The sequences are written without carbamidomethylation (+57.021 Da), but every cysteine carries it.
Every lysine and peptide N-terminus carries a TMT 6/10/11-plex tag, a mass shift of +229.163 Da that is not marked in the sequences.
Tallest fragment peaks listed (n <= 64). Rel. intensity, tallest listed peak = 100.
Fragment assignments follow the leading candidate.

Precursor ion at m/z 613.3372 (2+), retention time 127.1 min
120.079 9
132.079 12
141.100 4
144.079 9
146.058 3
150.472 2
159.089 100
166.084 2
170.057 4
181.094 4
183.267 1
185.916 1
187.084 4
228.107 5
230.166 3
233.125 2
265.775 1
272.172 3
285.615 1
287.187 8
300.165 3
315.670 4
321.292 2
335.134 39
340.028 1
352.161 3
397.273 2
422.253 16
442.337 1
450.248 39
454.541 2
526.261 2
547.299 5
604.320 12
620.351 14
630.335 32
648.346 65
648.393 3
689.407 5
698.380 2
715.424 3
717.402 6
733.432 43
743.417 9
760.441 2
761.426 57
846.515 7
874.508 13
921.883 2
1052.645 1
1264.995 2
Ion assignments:
166.084: y1
352.161: y2
287.187: b1
450.248: b2
547.299: b3
648.346: b4
761.426: b5
874.508: b6
630.335: b4-H2O
743.417: b5-H2O
422.253: a2
620.351: a4
733.432: a5
846.515: a6
272.172: int(LW-CO)
300.165: int(LW)
120.079: imm. F
159.089: imm. W
230.166: cleaved tag
Assignment: GYPTLLWF [99%]
Mods: only the fixed ones | Chemical formula: C60[13C]4H89N10[15N]O13 | Calculated monoisotopic mass: 1224.6746 Da | Precursor error: -12.0 ppm | Precursor neutral mass: 1224.660 Da

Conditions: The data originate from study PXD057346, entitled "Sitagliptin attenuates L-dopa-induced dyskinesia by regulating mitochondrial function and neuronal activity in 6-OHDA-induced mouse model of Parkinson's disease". Biological source: Mus musculus. The sample: run type: fraction series; material: striatum; mixed conditions: vehicle + L-dopa and sitagliptin + L-dopa; fraction: fraction 07. Proteolysis was carried out with trypsin. Instrument: Orbitrap Exploris 240 (fragmentation by HCD).